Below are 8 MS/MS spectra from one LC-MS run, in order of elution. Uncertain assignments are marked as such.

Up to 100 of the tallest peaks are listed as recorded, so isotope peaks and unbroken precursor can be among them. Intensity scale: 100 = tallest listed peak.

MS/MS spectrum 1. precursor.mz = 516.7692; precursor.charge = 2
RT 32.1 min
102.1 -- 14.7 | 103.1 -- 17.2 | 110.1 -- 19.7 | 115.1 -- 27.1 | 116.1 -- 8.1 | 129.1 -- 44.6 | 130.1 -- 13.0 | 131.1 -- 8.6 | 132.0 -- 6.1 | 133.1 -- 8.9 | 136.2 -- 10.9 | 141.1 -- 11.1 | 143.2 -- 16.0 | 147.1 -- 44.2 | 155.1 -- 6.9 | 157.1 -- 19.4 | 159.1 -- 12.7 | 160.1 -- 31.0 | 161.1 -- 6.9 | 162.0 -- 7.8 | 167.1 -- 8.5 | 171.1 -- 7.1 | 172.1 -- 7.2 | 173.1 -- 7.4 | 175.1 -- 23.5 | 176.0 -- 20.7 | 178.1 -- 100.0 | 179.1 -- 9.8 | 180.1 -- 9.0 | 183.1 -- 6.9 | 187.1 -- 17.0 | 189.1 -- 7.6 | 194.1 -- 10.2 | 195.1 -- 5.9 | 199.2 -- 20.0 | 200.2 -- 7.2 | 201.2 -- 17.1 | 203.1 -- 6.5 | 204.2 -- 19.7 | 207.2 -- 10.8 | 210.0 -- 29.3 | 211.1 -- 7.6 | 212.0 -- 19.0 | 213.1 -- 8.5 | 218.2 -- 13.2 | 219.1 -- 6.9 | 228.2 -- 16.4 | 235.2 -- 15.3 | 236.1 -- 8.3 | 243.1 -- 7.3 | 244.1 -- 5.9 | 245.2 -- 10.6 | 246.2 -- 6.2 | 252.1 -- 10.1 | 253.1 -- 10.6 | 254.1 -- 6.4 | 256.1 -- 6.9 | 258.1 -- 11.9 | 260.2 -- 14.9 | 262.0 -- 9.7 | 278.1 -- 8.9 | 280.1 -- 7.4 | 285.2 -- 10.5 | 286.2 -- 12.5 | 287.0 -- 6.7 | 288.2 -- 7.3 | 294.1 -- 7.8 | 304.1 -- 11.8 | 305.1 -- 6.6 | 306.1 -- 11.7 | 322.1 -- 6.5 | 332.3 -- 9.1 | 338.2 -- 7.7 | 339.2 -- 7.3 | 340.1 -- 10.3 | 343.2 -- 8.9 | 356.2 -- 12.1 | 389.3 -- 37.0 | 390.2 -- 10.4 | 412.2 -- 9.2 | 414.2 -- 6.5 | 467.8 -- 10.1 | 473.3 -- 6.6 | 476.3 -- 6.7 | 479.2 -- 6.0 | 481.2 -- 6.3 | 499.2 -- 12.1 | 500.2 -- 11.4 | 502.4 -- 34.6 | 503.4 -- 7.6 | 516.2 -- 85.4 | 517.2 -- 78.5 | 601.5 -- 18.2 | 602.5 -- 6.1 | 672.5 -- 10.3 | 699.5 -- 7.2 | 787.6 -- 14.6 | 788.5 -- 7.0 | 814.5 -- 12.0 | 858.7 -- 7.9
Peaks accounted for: 129.1 [y1-H2O], 147.1 [y1 or a2], 157.1 [b2-H2O], 175.1 [b2], 201.2 [y2-NH3], 218.2 [y2 or a3], 228.2 [b3-H2O], 332.3 [y3], 343.2 [b4-H2O], 389.3 [y4], 390.2 [y4 isotope], 414.2 [b5-H2O], 502.4 [y5], 601.5 [y6], 602.5 [y6 isotope], 672.5 [y7], 787.6 [y8], 788.5 [y8 isotope]
Possible identities:
1) SSADAVLGNAK (confidence 99%)
Chemical formula: C42H73N13O17 | Precursor mass error: -0.9 ppm | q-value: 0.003 | Observed mass: 1031.524 Da | Order not shown by the fragments: N9-K11

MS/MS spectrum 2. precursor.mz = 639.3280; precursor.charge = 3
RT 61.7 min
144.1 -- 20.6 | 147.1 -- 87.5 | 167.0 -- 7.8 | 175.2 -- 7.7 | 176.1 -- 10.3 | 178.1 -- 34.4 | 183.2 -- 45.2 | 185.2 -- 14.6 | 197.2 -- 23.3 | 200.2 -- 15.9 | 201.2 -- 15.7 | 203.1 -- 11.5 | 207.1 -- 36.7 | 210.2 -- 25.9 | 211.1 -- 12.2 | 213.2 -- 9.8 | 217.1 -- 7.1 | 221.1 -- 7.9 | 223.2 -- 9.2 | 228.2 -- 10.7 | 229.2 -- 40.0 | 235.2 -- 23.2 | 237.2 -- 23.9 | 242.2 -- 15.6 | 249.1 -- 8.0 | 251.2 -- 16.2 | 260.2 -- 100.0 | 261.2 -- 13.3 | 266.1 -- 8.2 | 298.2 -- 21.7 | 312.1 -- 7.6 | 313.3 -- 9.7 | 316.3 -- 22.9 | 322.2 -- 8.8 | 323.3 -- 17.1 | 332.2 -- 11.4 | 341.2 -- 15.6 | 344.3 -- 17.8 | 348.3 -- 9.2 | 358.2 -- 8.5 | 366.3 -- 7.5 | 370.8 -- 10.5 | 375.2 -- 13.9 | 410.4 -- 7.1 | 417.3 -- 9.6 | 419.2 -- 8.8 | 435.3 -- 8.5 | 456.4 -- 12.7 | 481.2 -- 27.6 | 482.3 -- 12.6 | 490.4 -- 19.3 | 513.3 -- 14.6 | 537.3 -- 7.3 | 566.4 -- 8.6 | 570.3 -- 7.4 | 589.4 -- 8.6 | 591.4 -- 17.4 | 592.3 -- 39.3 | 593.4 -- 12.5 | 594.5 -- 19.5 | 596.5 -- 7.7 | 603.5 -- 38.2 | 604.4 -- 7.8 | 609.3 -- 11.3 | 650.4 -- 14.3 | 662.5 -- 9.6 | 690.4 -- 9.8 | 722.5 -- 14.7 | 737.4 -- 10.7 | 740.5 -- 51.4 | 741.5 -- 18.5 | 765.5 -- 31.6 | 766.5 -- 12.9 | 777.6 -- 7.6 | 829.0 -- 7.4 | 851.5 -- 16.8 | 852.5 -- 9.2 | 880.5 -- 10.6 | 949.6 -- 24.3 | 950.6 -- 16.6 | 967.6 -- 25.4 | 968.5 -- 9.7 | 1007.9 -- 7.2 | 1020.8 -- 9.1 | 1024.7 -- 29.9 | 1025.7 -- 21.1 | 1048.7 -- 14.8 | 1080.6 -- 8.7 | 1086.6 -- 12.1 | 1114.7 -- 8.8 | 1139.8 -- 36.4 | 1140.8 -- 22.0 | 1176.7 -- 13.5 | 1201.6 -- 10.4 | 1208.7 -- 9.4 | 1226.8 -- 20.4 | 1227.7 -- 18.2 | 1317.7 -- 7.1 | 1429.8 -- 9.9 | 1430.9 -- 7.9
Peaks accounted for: 147.1 [y1], 260.2 [y2], 313.3 [a3], 323.3 [b3-H2O or y8 3+], 456.4 [b4], 490.4 [y4], 570.3 [y10 2+], 603.5 [y5], 604.4 [y5 isotope], 662.5 [a6], 690.4 [b6], 740.5 [y6], 741.5 [y6 isotope], 777.6 [b7], 829.0 [b15 2+], 851.5 [y7-NH3], 852.5 [y7-NH3 isotope], 949.6 [b9], 950.6 [b9 isotope], 967.6 [y8], 968.5 [y8 isotope], 1024.7 [y9], 1025.7 [y9 isotope], 1048.7 [b10], 1139.8 [y10], 1140.8 [y10 isotope], 1176.7 [b11], 1208.7 [y11-H2O], 1226.8 [y11], 1227.7 [y11 isotope]
Possible identities:
1) KVLDSFSN[Deamidated]GVQHLDDLK (confidence 70%)
2) KVLDSFSNGVQ[Deamidated]HLDDLK (confidence 15%)
The peaks do not settle the modification site.
Observed mass: 1914.962 Da

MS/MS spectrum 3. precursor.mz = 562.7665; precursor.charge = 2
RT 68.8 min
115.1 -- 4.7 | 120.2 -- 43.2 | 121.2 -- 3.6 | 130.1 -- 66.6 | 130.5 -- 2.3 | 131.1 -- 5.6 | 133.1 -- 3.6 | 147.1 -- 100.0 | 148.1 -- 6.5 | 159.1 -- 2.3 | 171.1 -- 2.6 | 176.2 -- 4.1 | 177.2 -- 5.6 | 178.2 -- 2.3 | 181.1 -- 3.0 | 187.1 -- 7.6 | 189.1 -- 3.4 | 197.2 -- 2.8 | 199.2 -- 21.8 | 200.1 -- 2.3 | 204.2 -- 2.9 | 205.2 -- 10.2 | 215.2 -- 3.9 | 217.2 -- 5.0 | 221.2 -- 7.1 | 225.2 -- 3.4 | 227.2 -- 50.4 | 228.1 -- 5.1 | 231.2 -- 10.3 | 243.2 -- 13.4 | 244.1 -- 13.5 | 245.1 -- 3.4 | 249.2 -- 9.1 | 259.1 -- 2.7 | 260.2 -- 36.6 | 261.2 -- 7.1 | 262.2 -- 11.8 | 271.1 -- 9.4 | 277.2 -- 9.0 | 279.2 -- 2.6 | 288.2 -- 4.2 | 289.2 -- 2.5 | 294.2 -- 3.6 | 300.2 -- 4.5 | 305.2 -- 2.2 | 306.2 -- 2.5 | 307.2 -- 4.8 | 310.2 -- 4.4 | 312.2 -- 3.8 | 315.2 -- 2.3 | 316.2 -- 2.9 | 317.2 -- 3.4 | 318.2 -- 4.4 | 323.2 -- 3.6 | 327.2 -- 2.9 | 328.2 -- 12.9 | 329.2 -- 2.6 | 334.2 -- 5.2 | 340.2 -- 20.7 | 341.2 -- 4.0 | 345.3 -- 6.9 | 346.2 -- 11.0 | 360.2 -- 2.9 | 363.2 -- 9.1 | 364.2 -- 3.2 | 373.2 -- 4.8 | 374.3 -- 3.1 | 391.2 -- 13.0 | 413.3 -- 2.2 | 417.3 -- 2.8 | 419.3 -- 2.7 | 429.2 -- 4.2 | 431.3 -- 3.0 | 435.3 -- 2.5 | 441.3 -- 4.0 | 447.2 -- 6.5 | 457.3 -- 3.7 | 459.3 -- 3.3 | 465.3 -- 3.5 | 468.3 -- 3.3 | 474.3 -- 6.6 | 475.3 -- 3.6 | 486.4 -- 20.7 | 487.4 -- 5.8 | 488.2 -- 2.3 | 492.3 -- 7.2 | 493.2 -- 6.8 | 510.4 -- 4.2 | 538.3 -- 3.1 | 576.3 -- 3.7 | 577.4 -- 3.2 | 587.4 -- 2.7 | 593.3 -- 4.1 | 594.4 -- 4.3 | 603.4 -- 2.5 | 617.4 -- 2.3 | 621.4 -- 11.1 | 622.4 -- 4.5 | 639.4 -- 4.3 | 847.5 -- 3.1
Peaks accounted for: 130.1 [y1-NH3], 147.1 [y1], 177.2 [a2], 187.1 [b2-H2O], 205.2 [b2], 243.2 [y2-NH3], 244.1 [b3-H2O], 260.2 [y2], 262.2 [b3], 363.2 [a4], 373.2 [b4-H2O], 391.2 [b4], 468.3 [y4-H2O], 486.4 [y4], 487.4 [y4 isotope], 538.3 [b5], 587.4 [y5], 621.4 [b6-H2O], 622.4 [b6-H2O isotope], 639.4 [b6], 847.5 [b8-H2O]
Possible identities:
1) FGGEFTPELQ (confidence 99%)
Chemical formula: C52H73N11O17 | Precursor mass error: -0.1 ppm | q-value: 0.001 | Observed mass: 1123.518 Da | Order not shown by the fragments: F1-G2, P7-E8

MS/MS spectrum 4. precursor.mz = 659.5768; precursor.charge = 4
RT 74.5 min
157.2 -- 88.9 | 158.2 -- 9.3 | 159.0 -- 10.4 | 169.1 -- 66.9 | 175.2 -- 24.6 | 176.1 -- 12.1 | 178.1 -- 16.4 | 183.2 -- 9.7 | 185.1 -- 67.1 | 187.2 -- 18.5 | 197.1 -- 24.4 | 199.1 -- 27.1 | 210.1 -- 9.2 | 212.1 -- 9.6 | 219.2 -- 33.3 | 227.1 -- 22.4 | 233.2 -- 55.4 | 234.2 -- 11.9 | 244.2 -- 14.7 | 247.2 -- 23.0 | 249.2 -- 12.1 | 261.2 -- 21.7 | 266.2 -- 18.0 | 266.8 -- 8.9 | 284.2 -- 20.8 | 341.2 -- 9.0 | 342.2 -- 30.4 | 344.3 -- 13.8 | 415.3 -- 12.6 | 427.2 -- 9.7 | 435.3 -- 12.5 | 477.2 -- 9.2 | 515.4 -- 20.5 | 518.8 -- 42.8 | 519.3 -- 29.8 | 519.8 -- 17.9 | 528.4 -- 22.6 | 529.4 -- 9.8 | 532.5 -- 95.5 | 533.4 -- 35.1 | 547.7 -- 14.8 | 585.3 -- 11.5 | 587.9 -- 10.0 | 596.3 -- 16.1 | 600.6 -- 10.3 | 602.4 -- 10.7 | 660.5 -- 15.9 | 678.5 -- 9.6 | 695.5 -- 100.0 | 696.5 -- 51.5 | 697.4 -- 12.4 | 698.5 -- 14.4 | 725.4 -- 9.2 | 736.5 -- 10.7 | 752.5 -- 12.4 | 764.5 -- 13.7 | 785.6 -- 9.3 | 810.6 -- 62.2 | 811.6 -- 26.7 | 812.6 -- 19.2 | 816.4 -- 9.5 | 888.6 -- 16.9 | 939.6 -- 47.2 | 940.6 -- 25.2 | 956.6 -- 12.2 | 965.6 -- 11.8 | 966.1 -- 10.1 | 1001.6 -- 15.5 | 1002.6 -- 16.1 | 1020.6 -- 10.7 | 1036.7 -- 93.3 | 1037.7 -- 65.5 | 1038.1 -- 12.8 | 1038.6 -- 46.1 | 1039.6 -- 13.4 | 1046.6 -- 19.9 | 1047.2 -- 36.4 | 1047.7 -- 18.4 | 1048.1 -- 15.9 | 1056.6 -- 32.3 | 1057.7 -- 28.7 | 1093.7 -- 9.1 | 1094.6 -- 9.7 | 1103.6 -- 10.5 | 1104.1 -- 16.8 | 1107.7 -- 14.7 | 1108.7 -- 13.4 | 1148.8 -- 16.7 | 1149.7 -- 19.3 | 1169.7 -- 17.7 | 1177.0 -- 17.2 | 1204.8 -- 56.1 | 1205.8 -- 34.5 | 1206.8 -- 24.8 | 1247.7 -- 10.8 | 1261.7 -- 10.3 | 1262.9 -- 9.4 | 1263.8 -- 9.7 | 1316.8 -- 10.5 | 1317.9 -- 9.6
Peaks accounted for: 157.2 [a2 or y1-H2O], 175.2 [y1], 185.1 [b2], 266.8 [y4 2+], 435.3 [y3], 518.8 [y8 2+], 532.5 [y4], 533.4 [y4 isotope], 678.5 [y5-NH3], 695.5 [y5], 696.5 [y5 isotope], 810.6 [y6], 811.6 [y6 isotope], 939.6 [y7], 940.6 [y7 isotope], 1036.7 [y8], 1037.7 [y8 isotope], 1046.6 [y17 2+], 1107.7 [y9], 1177.0 [y19 2+], 1204.8 [y10], 1205.8 [y10 isotope]
Possible identities:
1) SPVFLYEDH[Carbamidomethyl]TGKPAPEDYPLFR (confidence 45%)
2) SPVFLYE[Carbamidomethyl]DHTGKPAPEDYPLFR (confidence 15%)
3) SPVFLYED[Carbamidomethyl]HTGKPAPEDYPLFR (confidence 10%)
4) SPVFLYEDHTGK[Carbamidomethyl]PAPEDYPLFR (confidence 5%)
The peaks do not settle the modification site.
Observed mass: 2634.278 Da

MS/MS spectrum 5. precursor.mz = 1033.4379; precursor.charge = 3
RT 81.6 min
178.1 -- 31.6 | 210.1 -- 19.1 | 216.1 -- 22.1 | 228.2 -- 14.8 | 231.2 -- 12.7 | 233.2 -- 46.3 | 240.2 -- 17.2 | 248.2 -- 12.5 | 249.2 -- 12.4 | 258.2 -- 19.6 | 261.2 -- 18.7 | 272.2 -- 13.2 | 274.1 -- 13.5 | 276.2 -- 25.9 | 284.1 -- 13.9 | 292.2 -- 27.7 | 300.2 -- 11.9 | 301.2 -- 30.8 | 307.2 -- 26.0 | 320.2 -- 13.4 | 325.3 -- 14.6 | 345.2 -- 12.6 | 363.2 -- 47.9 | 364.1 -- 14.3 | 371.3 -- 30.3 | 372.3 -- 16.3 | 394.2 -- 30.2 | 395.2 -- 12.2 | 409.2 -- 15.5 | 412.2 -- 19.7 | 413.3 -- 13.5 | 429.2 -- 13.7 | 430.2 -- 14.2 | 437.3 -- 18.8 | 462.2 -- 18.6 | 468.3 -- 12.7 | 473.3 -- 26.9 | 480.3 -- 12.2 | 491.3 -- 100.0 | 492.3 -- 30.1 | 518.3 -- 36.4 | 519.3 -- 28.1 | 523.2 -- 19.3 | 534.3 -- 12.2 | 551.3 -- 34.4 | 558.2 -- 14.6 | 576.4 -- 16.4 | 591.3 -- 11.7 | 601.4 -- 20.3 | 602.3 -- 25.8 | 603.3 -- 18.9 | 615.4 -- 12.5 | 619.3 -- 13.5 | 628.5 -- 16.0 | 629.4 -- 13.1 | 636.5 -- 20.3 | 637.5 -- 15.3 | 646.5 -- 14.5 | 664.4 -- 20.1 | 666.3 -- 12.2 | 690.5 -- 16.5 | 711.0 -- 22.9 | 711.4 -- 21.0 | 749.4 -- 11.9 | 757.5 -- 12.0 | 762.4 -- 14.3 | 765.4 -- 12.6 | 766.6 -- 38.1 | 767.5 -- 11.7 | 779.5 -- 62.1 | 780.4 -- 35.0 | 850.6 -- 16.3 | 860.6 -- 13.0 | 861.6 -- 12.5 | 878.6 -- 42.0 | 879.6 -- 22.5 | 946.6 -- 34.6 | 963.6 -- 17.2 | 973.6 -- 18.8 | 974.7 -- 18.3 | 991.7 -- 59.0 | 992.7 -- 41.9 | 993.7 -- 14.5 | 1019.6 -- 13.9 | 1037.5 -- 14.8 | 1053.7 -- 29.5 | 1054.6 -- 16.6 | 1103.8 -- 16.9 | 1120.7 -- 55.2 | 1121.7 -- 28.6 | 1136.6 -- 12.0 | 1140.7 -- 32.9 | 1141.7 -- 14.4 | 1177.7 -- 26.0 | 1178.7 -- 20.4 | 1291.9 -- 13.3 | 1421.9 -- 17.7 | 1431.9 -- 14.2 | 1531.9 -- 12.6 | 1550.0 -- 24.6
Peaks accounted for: 274.1 [b2-H2O], 292.2 [b2], 307.2 [y2], 345.2 [b3-H2O], 363.2 [b3], 364.1 [b3 isotope], 394.2 [y3], 462.2 [b4], 473.3 [y4-H2O], 491.3 [y4], 492.3 [y4 isotope], 591.3 [b5], 601.4 [y5-H2O], 602.3 [y5-NH3], 619.3 [y5], 766.6 [y6], 767.5 [y6 isotope], 1037.5 [b9], 1053.7 [y9], 1054.6 [y9 isotope], 1136.6 [b10], 1140.7 [y10], 1141.7 [y10 isotope], 1431.9 [y12]
Possible identities:
1) C[Carbamidomethyl]MAVEGDNC[Carbamidomethyl]VFDGVIYQSGETFQPSC[Carbamidomethyl]K (confidence 99%)
Chemical formula: C130H196N34O46S4 | Precursor mass error: -0.2 ppm | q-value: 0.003 | Observed mass: 3097.292 Da | Order not shown by the fragments: C1-M2, G6-C9, F11-I15, Y16-Q17, G19-T21, C26-K27

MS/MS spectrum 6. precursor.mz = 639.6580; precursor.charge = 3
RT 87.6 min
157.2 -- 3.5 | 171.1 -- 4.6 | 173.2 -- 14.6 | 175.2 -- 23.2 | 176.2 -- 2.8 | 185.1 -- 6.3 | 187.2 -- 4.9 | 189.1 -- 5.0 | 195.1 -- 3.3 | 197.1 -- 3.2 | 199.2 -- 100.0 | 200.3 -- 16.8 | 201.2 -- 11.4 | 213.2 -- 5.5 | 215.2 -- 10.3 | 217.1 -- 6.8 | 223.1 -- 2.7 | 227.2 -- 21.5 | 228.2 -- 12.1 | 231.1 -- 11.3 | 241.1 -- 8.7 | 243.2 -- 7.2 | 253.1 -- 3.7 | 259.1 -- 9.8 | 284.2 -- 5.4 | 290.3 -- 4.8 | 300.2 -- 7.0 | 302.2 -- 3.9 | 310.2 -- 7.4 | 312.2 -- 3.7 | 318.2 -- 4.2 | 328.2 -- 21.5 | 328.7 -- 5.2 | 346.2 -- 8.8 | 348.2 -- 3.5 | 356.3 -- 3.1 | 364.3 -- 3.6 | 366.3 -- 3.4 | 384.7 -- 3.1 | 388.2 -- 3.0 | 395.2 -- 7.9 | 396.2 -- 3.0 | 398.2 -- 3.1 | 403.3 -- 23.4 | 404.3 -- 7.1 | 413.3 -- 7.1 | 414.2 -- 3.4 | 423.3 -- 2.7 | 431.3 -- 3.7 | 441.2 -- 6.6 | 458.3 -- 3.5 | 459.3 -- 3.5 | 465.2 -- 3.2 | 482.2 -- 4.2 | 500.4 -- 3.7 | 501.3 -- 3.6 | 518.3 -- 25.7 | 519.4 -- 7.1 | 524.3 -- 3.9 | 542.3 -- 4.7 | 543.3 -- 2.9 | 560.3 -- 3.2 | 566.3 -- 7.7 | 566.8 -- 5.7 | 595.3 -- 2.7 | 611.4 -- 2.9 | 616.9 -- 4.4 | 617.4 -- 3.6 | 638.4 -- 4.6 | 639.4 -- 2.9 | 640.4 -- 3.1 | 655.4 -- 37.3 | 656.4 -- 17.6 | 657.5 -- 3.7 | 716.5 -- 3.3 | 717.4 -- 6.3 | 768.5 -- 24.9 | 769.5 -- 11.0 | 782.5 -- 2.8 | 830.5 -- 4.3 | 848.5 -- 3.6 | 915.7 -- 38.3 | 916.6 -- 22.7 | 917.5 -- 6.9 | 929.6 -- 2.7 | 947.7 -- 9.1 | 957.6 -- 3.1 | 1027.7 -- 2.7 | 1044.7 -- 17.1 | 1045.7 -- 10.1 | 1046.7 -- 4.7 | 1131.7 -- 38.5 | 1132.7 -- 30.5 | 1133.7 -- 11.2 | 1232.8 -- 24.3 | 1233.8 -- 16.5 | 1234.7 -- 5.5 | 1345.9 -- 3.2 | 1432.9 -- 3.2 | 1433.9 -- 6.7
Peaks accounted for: 175.2 [y1], 199.2 [a2], 227.2 [b2], 290.3 [y2], 328.2 [y5 2+ or a3], 356.3 [b3], 403.3 [y3], 404.3 [y3 isotope], 500.4 [y4-H2O], 518.3 [y4], 519.4 [y4 isotope], 616.9 [y10 2+], 655.4 [y5], 656.4 [y5 isotope], 768.5 [y6], 769.5 [y6 isotope], 915.7 [y7], 916.6 [y7 isotope], 1044.7 [y8], 1045.7 [y8 isotope], 1131.7 [y9], 1132.7 [y9 isotope], 1232.8 [y10], 1233.8 [y10 isotope], 1345.9 [y11], 1432.9 [y12]
Possible identities:
1) LIEESLTSEFIHDIDR (confidence 99%)
Chemical formula: C84H133N21O30 | Precursor mass error: -0.3 ppm | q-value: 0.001 | Observed mass: 1915.952 Da | Order not shown by the fragments: none

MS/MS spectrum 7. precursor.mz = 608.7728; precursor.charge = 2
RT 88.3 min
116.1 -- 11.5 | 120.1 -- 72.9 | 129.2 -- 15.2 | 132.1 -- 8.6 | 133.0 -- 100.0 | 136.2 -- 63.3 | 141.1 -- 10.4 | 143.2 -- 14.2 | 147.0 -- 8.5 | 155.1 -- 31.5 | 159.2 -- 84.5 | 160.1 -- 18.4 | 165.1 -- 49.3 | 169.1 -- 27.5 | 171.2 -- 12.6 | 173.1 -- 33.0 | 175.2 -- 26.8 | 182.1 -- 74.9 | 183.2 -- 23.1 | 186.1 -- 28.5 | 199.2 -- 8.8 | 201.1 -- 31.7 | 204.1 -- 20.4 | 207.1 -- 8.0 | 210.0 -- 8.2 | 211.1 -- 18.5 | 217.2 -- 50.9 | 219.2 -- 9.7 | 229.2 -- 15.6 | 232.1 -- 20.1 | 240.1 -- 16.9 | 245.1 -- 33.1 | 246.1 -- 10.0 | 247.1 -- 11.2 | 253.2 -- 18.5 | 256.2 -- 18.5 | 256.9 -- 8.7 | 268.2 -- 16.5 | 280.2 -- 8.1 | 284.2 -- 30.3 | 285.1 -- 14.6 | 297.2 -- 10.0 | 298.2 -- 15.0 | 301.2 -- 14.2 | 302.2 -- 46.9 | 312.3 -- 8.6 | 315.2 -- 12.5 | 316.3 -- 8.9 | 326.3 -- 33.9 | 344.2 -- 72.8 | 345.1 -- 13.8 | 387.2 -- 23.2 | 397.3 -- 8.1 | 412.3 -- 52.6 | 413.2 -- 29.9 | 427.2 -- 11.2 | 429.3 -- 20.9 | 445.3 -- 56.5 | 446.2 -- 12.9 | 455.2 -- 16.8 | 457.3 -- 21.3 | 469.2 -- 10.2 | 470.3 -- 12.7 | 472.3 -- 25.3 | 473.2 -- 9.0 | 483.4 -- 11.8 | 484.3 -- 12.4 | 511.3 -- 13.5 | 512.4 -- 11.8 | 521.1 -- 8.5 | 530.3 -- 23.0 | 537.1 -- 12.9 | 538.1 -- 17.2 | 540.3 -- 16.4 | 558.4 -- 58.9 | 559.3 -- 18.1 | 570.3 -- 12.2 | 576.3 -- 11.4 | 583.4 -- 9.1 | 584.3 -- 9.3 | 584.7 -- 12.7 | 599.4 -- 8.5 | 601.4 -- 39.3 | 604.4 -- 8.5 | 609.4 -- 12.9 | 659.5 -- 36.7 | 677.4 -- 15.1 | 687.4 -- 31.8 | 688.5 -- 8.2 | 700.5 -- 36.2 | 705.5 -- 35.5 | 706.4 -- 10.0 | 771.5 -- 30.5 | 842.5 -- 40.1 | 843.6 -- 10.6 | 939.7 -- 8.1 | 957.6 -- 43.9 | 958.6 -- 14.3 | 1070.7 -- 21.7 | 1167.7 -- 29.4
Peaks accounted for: 120.1 [F immonium], 136.2 [Y immonium], 171.2 [a2], 182.1 [y1], 199.2 [b2], 253.2 [y2], 302.2 [a3], 312.3 [b3-H2O], 413.2 [y3], 445.3 [b4], 446.2 [b4 isotope], 540.3 [b5-H2O], 558.4 [b5], 559.3 [b5 isotope], 659.5 [y5], 687.4 [b6-H2O], 688.5 [b6-H2O isotope], 705.5 [b6], 706.4 [b6 isotope]
Possible identities:
1) TPMDIFVC[Carbamidomethyl]AY (confidence 99%)
Chemical formula: C55H81N11O16S2 | Precursor mass error: +0.5 ppm | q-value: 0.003 | Observed mass: 1215.531 Da | Order not shown by the fragments: T1-P2, M3-D4

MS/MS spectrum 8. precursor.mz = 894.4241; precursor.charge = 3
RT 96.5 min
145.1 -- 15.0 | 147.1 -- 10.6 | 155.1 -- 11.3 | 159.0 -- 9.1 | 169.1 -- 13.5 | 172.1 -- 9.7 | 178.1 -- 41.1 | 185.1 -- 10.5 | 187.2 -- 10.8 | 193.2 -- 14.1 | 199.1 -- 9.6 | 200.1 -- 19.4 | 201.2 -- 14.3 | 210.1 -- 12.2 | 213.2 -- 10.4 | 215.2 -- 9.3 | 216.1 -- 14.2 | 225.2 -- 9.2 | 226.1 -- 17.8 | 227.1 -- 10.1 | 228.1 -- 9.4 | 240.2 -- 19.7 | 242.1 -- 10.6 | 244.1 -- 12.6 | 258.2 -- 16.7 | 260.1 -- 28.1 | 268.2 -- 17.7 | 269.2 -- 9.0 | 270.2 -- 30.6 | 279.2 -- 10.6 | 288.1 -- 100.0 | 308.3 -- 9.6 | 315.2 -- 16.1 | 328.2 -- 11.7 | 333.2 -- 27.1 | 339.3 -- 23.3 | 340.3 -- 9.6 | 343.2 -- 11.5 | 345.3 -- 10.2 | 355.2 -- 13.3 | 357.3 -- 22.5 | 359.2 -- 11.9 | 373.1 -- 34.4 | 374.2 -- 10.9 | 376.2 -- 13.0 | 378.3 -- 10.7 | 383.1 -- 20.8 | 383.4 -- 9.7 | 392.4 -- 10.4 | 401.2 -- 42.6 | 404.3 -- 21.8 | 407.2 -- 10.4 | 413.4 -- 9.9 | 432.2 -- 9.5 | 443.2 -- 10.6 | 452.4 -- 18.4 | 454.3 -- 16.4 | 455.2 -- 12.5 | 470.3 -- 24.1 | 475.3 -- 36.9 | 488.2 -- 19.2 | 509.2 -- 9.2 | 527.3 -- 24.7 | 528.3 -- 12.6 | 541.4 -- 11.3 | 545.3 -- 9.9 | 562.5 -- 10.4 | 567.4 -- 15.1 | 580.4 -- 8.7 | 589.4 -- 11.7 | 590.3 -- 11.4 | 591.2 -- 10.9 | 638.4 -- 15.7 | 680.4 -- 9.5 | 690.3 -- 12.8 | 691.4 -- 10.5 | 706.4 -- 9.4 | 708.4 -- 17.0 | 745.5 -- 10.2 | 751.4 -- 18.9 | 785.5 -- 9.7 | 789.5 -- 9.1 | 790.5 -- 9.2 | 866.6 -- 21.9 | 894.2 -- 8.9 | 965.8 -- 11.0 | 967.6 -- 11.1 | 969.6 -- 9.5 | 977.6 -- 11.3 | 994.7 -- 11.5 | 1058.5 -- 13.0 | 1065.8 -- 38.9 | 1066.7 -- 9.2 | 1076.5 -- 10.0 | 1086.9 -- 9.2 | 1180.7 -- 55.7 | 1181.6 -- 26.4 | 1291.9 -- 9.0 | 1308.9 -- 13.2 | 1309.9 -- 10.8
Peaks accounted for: 145.1 [a1], 147.1 [y1], 258.2 [y2-H2O], 270.2 [b2-H2O], 288.1 [b2], 315.2 [y3-H2O], 333.2 [y3], 373.1 [a3], 401.2 [b3], 404.3 [y4], 470.3 [b4-H2O], 475.3 [y5], 488.2 [b4], 527.3 [b5-H2O], 545.3 [b5], 638.4 [y6], 690.3 [b6-H2O], 708.4 [b6], 751.4 [y7], 866.6 [y8], 1058.5 [b10-H2O], 1065.8 [y10], 1066.7 [y10 isotope], 1076.5 [b10], 1180.7 [y11], 1181.6 [y11 isotope]
Possible identities:
1) [Carbamidomethyl]-DDLSGYVDPGLALQDAQDLYAAGEK (confidence 60%)
2) D[Carbamidomethyl]DLSGYVDPGLALQDAQDLYAAGEK (confidence 5%)
3) DD[Carbamidomethyl]LSGYVDPGLALQDAQDLYAAGEK (confidence 5%)
The peaks do not settle the modification site.
Observed mass: 2680.250 Da

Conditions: Digestion: trypsin. Precursor fragmentation: HCD. Fragment masses are of low resolution, good to about 0.5 m/z.